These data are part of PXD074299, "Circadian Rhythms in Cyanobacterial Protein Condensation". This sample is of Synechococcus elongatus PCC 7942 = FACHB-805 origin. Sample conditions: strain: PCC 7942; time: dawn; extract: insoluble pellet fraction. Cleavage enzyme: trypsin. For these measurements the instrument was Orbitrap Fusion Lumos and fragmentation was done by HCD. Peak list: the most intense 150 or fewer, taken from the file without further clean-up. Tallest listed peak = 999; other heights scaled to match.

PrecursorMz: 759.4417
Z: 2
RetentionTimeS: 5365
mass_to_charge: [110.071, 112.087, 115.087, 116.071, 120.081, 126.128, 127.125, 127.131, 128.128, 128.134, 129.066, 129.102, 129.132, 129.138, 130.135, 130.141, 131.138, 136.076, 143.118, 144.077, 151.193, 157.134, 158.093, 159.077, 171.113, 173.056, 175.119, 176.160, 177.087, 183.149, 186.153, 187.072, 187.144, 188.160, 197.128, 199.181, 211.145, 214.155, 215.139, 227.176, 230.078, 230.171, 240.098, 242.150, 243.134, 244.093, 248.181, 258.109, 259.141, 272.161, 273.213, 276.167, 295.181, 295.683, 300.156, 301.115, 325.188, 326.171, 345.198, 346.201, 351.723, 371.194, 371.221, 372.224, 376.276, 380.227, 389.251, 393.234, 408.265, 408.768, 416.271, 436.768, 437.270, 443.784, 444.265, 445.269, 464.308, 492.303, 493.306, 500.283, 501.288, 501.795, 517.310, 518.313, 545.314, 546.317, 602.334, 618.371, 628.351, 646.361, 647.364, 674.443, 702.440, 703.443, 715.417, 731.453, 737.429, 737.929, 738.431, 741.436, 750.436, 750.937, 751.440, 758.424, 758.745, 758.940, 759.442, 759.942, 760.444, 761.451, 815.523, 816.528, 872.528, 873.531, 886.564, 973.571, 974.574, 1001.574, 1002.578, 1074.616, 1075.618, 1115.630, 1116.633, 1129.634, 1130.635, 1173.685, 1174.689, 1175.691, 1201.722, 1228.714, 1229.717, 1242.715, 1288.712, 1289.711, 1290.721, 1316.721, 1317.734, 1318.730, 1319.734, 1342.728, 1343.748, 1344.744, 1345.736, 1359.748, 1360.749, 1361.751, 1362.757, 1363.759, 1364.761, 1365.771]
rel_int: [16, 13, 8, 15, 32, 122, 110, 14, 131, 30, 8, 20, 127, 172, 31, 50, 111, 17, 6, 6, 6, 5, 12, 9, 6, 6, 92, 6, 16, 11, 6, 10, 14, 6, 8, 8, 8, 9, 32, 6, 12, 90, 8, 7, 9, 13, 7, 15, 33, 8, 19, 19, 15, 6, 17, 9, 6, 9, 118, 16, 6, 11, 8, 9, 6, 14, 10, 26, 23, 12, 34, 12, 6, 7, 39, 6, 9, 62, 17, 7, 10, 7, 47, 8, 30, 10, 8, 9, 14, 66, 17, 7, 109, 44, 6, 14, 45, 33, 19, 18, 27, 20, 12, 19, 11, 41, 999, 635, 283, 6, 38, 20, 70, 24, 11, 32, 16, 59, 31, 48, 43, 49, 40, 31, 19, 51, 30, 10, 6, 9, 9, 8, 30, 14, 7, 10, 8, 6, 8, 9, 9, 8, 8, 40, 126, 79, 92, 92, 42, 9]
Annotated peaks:
175.119  y1
276.167  y2
389.251  y3
517.310  y4
436.768  y7++
973.571  y8
1074.616  y9
1173.685  y10
345.198  b1
444.265  b2
545.314  b3
646.361  b4
872.528  b6
1001.574  b7
1129.634  b8
1242.715  b9
158.093  y1-NH3
259.141  y2-NH3
372.224  y3-NH3
500.283  y4-NH3
371.221  y6-H2O++
628.351  b4-H2O
741.436  b5-H2O
416.271  a2
618.371  a4
750.436  precursor-H2O++
759.442  precursor++
371.194  int IEQ
112.087  Imm-R-NH3
230.171  whole tag
126.128  tag reporter
127.125  tag reporter
127.131  tag reporter
128.128  tag reporter
128.134  tag reporter
129.132  tag reporter
129.138  tag reporter
130.135  tag reporter
130.141  tag reporter
131.138  tag reporter
346.201  b1 13C
437.270  y7++ 13C
445.269  b2 13C
518.313  y4 13C
546.317  b3 13C
647.364  b4 13C
750.937  precursor-H2O++ 13C
751.440  precursor-H2O++ 13C2
759.942  precursor++ 13C
760.444  precursor++ 13C2
873.531  b6 13C
974.574  y8 13C
1002.578  b7 13C
1075.618  y9 13C
1130.635  b8 13C
1174.689  y10 13C
1175.691  y10 13C2
Leading candidate: [TMT6plex]-DVTTLIEQITR (prob. 0.99)
Chemical formula: C63[13C]4H117N16[15N]O22; Calculated mass: 1516.8664 Da; Bond coverage: 9 of 10; Precursor neutral mass: 1516.869 Da; Stretches of unproven order: none